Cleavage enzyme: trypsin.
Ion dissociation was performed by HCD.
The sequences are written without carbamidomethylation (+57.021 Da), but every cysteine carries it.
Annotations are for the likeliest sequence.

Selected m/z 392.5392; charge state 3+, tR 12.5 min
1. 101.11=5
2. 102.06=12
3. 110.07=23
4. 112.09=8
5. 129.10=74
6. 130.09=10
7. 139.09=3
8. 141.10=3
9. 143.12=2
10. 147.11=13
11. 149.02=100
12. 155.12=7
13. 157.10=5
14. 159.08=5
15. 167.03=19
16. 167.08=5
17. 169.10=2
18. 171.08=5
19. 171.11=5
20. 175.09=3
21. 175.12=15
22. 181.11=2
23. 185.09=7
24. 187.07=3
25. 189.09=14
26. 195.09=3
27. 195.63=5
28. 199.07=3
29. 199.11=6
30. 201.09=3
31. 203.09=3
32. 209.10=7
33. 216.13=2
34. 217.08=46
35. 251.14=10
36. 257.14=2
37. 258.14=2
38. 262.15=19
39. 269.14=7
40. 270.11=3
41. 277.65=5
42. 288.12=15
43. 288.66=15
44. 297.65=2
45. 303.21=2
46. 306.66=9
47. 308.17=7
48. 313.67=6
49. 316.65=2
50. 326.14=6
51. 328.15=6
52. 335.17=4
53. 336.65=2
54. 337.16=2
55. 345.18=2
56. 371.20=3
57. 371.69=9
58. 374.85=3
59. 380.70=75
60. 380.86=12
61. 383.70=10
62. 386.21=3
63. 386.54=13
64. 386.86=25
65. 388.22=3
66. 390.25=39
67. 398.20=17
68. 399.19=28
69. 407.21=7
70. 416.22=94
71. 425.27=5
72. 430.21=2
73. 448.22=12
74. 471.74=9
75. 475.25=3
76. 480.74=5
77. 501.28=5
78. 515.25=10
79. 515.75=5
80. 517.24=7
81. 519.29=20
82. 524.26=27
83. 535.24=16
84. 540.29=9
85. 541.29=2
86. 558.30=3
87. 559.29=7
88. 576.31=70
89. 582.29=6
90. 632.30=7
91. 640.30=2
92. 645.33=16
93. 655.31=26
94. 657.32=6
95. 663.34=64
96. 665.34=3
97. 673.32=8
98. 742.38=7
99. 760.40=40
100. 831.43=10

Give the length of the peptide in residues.
11 residues.

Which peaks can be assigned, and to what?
{"y1 +K": 147.11, "y2 +R": 303.21, "y3 +S": 390.25, "y3++": 195.63, "y4 +E": 519.29, "y5 +G": 576.31, "y5++": 288.66, "y6 +S": 663.34, "y7 +P": 760.40, "y7++": 380.70, "y8 +A": 831.43, "y9++ +E": 480.74, "y10++ +S": 524.26, "b2 +KS": 216.13, "b3 +E": 345.18, "b4 +A": 416.22, "b5++ +P": 257.14, "b7 +SG": 657.32, "b10++ +ESR": 515.25, "y1-H2O": 129.10, "y1-NH3": 130.09, "y4-H2O": 501.28, "y4-H2O++": 251.14, "y5-H2O": 558.30, "y6-H2O": 645.33, "y7-H2O": 742.38, "y7-H2O++": 371.69, "y8-H2O++": 407.21, "y9-H2O++": 471.74, "y10-NH3++": 515.75, "b2-NH3": 199.11, "b3-NH3": 328.15, "b4-H2O": 398.20, "b4-NH3": 399.19, "b6-H2O": 582.29, "b7-NH3": 640.30, "a1": 101.11, "a4": 388.22, "prec-H2O+++": 386.54, "prec-NH3+++": 386.86, "internal-AP-CO": 141.10, "internal-PS-CO": 157.10, "internal-GE-CO": 159.08, "internal-PS-H2O": 167.08, "internal-AP": 169.10, "internal-PS": 185.09, "internal-GE": 187.07, "internal-SE-CO": 189.09, "internal-SE-H2O": 199.07, "internal-EA": 201.09, "internal-SE": 217.08, "internal-SEA-H2O": 270.11, "internal-SEA": 288.12, "internal-GESR": 430.21, "imm E": 102.06, "imm R-NH3": 112.09}

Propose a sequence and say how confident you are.
1. KSEAPSGESRK - secure, 99%